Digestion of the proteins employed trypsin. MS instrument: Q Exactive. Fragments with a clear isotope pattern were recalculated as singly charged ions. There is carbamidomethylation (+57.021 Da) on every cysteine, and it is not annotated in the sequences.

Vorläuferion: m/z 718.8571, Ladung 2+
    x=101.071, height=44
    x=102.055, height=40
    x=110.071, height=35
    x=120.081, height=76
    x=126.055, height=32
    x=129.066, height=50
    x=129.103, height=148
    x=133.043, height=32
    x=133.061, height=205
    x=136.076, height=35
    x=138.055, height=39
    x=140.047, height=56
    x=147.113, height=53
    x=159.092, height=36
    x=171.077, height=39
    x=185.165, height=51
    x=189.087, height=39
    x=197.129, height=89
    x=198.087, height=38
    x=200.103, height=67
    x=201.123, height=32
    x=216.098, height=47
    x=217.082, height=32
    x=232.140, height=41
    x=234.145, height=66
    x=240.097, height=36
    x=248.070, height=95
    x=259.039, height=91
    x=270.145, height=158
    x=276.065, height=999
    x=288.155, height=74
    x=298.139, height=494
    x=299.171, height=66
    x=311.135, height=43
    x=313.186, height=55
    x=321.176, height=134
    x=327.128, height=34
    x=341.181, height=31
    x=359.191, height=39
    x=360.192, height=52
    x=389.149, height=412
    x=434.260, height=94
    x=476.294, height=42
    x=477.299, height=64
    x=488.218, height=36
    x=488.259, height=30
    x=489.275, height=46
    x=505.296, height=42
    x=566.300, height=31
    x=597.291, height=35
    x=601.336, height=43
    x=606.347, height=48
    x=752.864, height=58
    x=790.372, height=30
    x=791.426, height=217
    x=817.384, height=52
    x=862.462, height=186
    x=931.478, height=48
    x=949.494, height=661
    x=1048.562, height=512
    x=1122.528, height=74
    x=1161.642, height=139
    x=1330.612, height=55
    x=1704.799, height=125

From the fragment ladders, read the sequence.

The 2+ precursor ion, m/z 718.8571, has neutral mass 1435.700 Da.

Stepping through the y ions from the C-terminus, beginning from water plus a proton (19.018):
y1 147.113: +128.095 = K
y2 234.145: +87.032 = S
y3 321.176: +87.031 = S
y4 434.260: +113.084 = L/I
y5 505.296: +71.036 = A
y6 606.347: +101.051 = T
y8 791.426: +185.079 = a gap that may be A + N, or G + Q (this step gives no order)
y9 862.462: +71.036 = A
y10 949.494: +87.032 = S
y11 1048.562: +99.068 = V
y12 1161.642: +113.080 = L/I
From the final y ion to the full peptide (MH+): 275.06 = a gap that may be C(+57.02) + D (this step gives no order)

b ions: N-terminus first, starting mass one proton (1.007):
b2 276.065: +275.058 = a gap that may be C(+57.02) + D (this step gives no order)
b3 389.149: +113.084 = L/I
b4 488.218: +99.069 = V

The steps fix [275.058 Da]LVSA[185.079 Da]TALSSK, where a mass stands for residues that they leave open. Any L could be I.

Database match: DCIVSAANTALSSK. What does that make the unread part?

275.058: DC(cam), 275.058 by calculation
185.079: AN, 185.080 by calculation
Its calculated mass is 1435.698 Da, and the precursor gives 1435.700.

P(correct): 0.99
Peaks accounted for: 129.103 y1-18, 133.043 imm(C(cam)), 147.113 y1, 198.087 int(NT-18), 201.123 int(LS), 216.098 int(NT), 234.145 y2, 248.070 a2, 270.145 int(LSS-18), 276.065 b2, 288.155 int(LSS), 321.176 y3, 359.191 int(ALSS), 389.149 b3, 434.260 y4, 488.218 b4, 505.296 y5, 606.347 y6, 791.426 y8, 862.462 y9, 931.478 y10-18, 949.494 y10, 1048.562 y11, 1161.642 y12